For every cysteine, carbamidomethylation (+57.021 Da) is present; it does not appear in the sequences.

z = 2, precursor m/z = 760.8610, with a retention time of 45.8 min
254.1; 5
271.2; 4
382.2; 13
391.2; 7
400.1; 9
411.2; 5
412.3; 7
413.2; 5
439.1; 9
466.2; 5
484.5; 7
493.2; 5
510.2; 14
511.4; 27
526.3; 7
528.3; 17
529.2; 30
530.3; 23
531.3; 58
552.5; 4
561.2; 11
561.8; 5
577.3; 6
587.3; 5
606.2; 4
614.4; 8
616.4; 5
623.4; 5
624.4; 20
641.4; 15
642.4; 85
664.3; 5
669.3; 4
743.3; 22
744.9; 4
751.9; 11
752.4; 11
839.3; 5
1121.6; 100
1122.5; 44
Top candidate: EAAQPNADATLYEK (fairly high, 90%)
Molecular formula: C65H101N17O25; Theoretical neutral mass: 1519.7155 Da; Protein: Tetratricopeptide repeat protein 30 (AB1Y20_000279, A0AB34K5E6); Location: 187-200; Taxon: Prymnesium parvum; Order taken from the database: E1-Q4, P5-A7, D8-L11, Y12-K14
Labelled peaks: 439.1 [y3]; 839.3 [y7]; 1121.6 [y10]; 561.2 [y10++]; 400.1 [b4]; 411.2 [y7-H2O++]; 254.1 [b3-H2O]; 382.2 [b4-H2O]; 664.3 [b7-H2O]; 751.9 [parent-H2O++]; 1122.5 [y10 13C]

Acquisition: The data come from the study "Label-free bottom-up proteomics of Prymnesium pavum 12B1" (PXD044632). Material from Prymnesium parvum was analysed. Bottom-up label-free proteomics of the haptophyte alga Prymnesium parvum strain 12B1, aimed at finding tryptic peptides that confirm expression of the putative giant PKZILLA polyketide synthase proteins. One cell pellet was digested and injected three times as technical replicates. Experimental condition: strain: 12B1; material: lyophilized cell pellet; extract: tryptic peptides (urea/SDS lysate). Digested with trypsin. The fragmentation method was CID, and the measurements were made on Orbitrap Fusion. Fragment masses are of low resolution, good to about 0.5 m/z.